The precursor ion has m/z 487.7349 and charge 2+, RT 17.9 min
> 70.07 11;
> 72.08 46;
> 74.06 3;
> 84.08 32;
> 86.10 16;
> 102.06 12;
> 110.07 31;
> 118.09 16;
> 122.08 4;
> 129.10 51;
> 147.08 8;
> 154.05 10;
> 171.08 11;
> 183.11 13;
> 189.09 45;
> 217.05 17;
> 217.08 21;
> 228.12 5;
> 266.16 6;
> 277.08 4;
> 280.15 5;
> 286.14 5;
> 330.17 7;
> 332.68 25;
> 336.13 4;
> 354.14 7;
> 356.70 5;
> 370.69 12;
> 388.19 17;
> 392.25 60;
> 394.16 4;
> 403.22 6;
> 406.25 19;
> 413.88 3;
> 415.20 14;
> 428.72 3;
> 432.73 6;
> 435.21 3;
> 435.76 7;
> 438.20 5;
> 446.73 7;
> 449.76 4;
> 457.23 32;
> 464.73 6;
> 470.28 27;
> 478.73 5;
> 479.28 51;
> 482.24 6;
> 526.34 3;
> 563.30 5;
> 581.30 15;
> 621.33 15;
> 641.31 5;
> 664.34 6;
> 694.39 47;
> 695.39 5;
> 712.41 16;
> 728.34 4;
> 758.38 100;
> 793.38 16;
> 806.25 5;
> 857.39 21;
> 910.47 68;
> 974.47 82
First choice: SEHKVM[Oxidation]EV, probability 0.99
Mods: oxidation on M6
Monoisotopic mass: 973.4539 Da
Mass error: +1.4 ppm
Intensity explained: 38%
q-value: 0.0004
Species: Homo sapiens
Order taken from the database: S1-E2
Marked peaks:
72.08 → imm(V)
84.08 → imm(K-NH3)
102.06 → imm(E)
110.07 → imm(H)
118.09 → y1+
189.09 → a2+
217.08 → b2+
330.17 → y3-CH4SO+
336.13 → b3-H2O+
354.14 → b3+
370.69 → y6-H2O++
394.16 → y3+
435.21 → y7-H2O++
478.73 → precursor-H2O++
482.24 → b4+
563.30 → b5-H2O+
581.30 → b5+
621.33 → y5+
664.34 → b6-CH4SO+
728.34 → b6+
758.38 → y6+
793.38 → b7-CH4SO+
857.39 → b7+

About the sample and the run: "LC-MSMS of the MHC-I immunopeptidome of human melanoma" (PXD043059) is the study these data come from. Species: Homo sapiens. Recorded for this sample: extract: MHC class I immunoprecipitated peptides. Was there a digestion step? No, the peptides were measured without protease treatment. Recorded on orbitrap.